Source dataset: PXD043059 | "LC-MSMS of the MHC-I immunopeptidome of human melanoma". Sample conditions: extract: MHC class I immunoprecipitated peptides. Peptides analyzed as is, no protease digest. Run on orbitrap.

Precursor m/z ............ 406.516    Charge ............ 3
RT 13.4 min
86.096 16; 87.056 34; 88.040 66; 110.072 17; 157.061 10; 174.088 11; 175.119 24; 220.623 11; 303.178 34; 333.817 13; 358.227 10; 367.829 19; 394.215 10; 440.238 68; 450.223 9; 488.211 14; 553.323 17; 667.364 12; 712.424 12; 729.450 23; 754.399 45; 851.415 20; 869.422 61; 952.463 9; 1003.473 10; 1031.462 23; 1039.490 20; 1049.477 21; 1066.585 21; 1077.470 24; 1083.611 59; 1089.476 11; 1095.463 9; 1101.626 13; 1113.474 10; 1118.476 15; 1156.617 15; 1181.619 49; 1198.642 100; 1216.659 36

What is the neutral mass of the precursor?
Using (m/z − 1.00728) × 3, the mass is 1216.526 Da.

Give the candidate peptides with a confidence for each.
#1 NSM[Oxidation]DSNIHQR (confidence 99%)

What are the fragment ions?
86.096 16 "imm(L/I)"; 87.056 34 "a1"; 88.040 66 "imm(D)"; 110.072 17 "imm(H)"; 157.061 10 "?"; 174.088 11 "a2"; 175.119 24 "y1"; 220.623 11 "y3++"; 303.178 34 "y2"; 333.817 13 "?"; 358.227 10 "?"; 367.829 19 "?"; 394.215 10 "?"; 440.238 68 "y3"; 450.223 9 "?"; 488.211 14 "?"; 553.323 17 "y4"; 667.364 12 "y5"; 712.424 12 "?"; 729.450 23 "?"; 754.399 45 "y6"; 851.415 20 "y7-H2O"; 869.422 61 "y7"; 952.463 9 "y8-CH4SO"; 1003.473 10 "?"; 1031.462 23 "?"; 1039.490 20 "y9-CH4SO"; 1049.477 21 "?"; 1066.585 21 "?"; 1077.470 24 "?"; 1083.611 59 "?"; 1089.476 11 "?"; 1095.463 9 "?"; 1101.626 13 "?"; 1113.474 10 "?"; 1118.476 15 "?"; 1156.617 15 "?"; 1181.619 49 "?"; 1198.642 100 "?"; 1216.659 36 "?"

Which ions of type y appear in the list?
y1, y2, y3, y4, y5, y6 and y7.